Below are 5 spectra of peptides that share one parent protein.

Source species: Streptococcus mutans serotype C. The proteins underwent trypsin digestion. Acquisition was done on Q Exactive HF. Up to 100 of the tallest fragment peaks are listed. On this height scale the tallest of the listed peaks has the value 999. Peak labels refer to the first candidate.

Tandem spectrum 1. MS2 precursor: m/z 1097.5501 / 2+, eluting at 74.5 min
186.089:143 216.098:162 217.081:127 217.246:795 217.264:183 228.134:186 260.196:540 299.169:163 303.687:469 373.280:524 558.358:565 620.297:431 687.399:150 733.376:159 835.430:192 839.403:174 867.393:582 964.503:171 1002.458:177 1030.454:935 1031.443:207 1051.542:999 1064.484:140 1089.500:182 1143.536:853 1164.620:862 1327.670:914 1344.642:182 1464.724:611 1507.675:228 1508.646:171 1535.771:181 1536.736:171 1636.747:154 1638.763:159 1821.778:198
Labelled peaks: 260.196 = y2 | 373.280 = y3 | 558.358 = y5 | 687.399 = y6 | 964.503 = y8 | 1051.542 = y9 | 1164.620 = y10 | 1327.670 = y11 | 1464.724 = y12 | 1535.771 = y13 | 228.134 = b2 | 867.393 = b8 | 1030.454 = b9 | 1143.536 = b10 | 1507.675 = b13 | 1636.747 = b14 | 1821.778 = b16 | 839.403 = a8 | 1002.458 = a9 | 216.098 = NT internal | 217.081 = TD internal | 299.169 = GQL internal
Likeliest peptide: LNTDNTAHYISNYEGQLLK [strong]

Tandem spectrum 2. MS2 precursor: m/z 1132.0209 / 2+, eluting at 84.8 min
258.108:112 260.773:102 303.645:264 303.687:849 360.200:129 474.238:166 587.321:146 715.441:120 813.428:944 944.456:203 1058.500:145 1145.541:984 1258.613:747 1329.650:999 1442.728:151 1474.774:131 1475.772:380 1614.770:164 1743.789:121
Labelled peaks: 360.200 = y3 | 474.238 = y4 | 587.321 = y5 | 944.456 = y8 | 1058.500 = y9 | 1145.541 = y10 | 1258.613 = y11 | 1329.650 = y12 | 1442.728 = y13 | 1614.770 = y15 | 258.108 = QE internal
Likeliest peptide: FDQEEGDIALSNMPEINANR [very strong]

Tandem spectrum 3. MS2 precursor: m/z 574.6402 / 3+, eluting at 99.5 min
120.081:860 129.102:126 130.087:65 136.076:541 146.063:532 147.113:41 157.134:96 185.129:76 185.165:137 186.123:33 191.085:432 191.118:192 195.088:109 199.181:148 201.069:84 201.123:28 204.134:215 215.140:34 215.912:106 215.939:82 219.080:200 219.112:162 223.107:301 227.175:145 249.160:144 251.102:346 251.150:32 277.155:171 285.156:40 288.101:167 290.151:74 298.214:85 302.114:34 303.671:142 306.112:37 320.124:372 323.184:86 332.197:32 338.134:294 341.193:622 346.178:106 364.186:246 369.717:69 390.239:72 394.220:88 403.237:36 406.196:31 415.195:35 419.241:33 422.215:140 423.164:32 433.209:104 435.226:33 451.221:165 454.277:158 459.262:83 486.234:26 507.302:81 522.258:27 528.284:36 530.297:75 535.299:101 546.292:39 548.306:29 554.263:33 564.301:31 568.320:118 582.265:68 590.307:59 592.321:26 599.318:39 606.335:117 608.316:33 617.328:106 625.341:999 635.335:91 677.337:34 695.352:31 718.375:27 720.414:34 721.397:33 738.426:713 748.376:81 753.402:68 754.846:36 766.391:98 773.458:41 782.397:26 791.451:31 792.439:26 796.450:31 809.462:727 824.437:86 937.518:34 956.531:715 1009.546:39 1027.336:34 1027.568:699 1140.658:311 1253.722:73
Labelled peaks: 147.113 = y1 | 204.134 = y2 | 341.193 = y3 | 454.277 = y4 | 568.320 = y5 | 625.341 = y6 | 738.426 = y7 | 369.717 = y7 2+ | 809.462 = y8 | 956.531 = y9 | 1027.568 = y10 | 1140.658 = y11 | 219.080 = b2 | 306.112 = b3 | 582.265 = b5 | 129.102 = y1-H2O | 130.087 = y1-NH3 | 186.123 = y2-H2O | 323.184 = y3-H2O | 608.316 = y6-NH3 | 721.397 = y7-NH3 | 792.439 = y8-NH3 | 201.069 = b2-H2O | 288.101 = b3-H2O | 677.337 = b6-H2O | 748.376 = b7-H2O | 191.085 = a2 | 554.263 = a5 | 157.134 = LA-CO internal | 185.129 = LA internal | 191.118 = AF-CO internal | 195.088 = HG internal | 199.181 = LL-CO internal | 219.112 = AF internal | 223.107 = SY-CO internal | 227.175 = LL internal | 249.160 = YL-CO internal | 251.102 = SY internal | 251.150 = LH internal | 277.155 = YL internal | 285.156 = LGN internal | 290.151 = AFA internal | 298.214 = LLA internal | 320.124 = SSY-H2O internal | 332.197 = LAF internal | 338.134 = SSY internal | 346.178 = SYL-H2O internal | 364.186 = SYL internal | 390.239 = YLL internal | 403.237 = LAFA internal | 422.215 = GNLH internal | 451.221 = SSYL internal | 120.081 = imm F | 136.076 = imm Y
Likeliest peptide: MSSYLLAFALGNLHGK [very strong]

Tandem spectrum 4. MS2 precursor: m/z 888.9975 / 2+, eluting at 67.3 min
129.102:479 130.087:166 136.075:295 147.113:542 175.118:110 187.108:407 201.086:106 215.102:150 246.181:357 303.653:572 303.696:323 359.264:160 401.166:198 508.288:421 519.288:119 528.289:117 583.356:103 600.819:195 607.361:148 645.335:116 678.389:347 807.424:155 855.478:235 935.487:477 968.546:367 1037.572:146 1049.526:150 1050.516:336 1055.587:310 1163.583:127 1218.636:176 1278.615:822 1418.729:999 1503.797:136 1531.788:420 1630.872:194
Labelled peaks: 147.113 = y1 | 246.181 = y2 | 359.264 = y3 | 583.356 = b5 | 855.478 = b8 | 968.546 = b9 | 1055.587 = b10 | 528.289 = b10 2+ | 1218.636 = b11 | 645.335 = b12 2+ | 1418.729 = b13 | 1531.788 = b14 | 1630.872 = b15 | 129.102 = y1-H2O | 130.087 = y1-NH3 | 1037.572 = b10-H2O | 519.288 = b10-H2O 2+ | 600.819 = b11-H2O 2+ | 807.424 = b15-NH3 2+ | 201.086 = AE internal | 136.075 = imm Y
Likeliest peptide: RLLAESGQISYAELVK [very strong]

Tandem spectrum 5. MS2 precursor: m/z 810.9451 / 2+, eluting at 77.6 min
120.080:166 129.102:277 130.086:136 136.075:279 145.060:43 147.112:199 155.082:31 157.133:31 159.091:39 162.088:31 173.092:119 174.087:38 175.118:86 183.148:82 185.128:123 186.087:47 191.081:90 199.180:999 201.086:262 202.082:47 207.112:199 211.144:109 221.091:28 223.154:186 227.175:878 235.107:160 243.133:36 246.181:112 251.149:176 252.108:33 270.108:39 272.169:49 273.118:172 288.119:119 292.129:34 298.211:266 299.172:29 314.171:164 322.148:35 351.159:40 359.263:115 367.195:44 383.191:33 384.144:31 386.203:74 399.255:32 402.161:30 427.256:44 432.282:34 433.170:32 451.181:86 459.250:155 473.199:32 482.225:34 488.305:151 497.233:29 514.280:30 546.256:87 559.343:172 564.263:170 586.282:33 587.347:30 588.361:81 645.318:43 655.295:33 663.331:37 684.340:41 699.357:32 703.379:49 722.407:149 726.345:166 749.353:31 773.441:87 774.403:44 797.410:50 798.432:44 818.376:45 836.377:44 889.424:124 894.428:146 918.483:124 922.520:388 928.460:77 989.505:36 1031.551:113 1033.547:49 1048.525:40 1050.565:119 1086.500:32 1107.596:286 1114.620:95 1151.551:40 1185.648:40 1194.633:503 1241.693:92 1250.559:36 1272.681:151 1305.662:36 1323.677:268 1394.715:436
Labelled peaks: 147.112 = y1 | 246.181 = y2 | 359.263 = y3 | 488.305 = y4 | 559.343 = y5 | 722.407 = y6 | 922.520 = y8 | 1050.565 = y9 | 1107.596 = y10 | 1194.633 = y11 | 1323.677 = y12 | 1394.715 = y13 | 227.175 = b2 | 298.211 = b3 | 427.256 = b4 | 514.280 = b5 | 699.357 = b7 | 129.102 = y1-H2O | 130.086 = y1-NH3 | 1033.547 = y9-NH3 | 1305.662 = y12-H2O | 199.180 = a2 | 399.255 = a4 | 145.060 = SG internal | 157.133 = LA-CO internal | 173.092 = AE-CO internal | 185.128 = LA internal | 186.087 = GQ internal | 201.086 = AE internal | 207.112 = YA-CO internal | 235.107 = YA internal | 243.133 = EL internal | 270.108 = AES-H2O internal | 273.118 = SGQ internal | 288.119 = AES internal | 299.172 = GQI internal | 314.171 = LAE internal | 386.203 = SGQI internal | 402.161 = ESGQ internal | 451.181 = SYAE internal | 136.075 = imm Y
Likeliest peptide: LLAESGQISYAELVK [very strong]

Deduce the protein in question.
Aminopeptidase (IGS65_002615, A0AAX1K4D9).

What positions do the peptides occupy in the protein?
FDQEEGDIALSNMPEINANR (147-166), MSSYLLAFALGNLHGK (181-196), LNTDNTAHYISNYEGQLLK (515-533), RLLAESGQISYAELVK (555-570), LLAESGQISYAELVK (556-570).

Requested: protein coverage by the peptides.
The peptides cover 71 of the 849 residues, i.e. 8%.